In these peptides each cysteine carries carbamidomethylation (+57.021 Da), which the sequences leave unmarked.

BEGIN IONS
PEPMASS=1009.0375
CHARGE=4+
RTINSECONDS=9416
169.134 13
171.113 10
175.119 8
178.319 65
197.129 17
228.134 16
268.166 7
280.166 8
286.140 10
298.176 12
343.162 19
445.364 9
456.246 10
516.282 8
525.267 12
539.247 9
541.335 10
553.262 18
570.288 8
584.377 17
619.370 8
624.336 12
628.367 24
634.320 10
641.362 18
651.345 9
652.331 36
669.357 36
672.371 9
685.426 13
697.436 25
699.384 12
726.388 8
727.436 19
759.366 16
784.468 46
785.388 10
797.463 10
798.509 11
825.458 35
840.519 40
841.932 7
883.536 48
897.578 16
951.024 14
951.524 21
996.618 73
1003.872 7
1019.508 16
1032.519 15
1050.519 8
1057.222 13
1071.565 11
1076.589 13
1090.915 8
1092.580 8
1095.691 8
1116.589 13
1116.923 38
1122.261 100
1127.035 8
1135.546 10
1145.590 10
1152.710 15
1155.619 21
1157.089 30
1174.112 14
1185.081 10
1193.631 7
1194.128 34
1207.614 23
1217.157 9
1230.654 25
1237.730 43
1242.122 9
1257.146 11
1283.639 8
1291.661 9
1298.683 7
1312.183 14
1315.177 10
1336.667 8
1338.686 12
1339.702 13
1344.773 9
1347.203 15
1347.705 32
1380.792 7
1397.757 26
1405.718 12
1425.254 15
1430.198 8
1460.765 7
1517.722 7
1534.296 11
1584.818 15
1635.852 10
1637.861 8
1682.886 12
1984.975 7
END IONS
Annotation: nothing assigned
Best match: no confident match
Measured neutral mass: 4032.121 Da
Some peaks fit a peptide that may have been co-isolated: VVGLETATSNVTCNAICPGWVLTPLVQK, charge 3, m/z 1009.86; its peaks: y5+ 584.377, y6+ 685.426, y7+ 798.509, y8+ 897.578, b11+ 1071.565, y11+ 1237.730, y12+ 1397.757, b15+ 1517.722

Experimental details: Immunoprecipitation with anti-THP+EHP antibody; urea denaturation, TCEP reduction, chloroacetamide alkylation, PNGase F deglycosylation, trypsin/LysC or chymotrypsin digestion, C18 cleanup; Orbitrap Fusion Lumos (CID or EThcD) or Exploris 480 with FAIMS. Sample details: organism: Homo sapiens; method: Orbitrap Fusion Lumos, trypsin digest, EThcD. The protease used was trypsin. The technique used to fragment the peptides was HCD.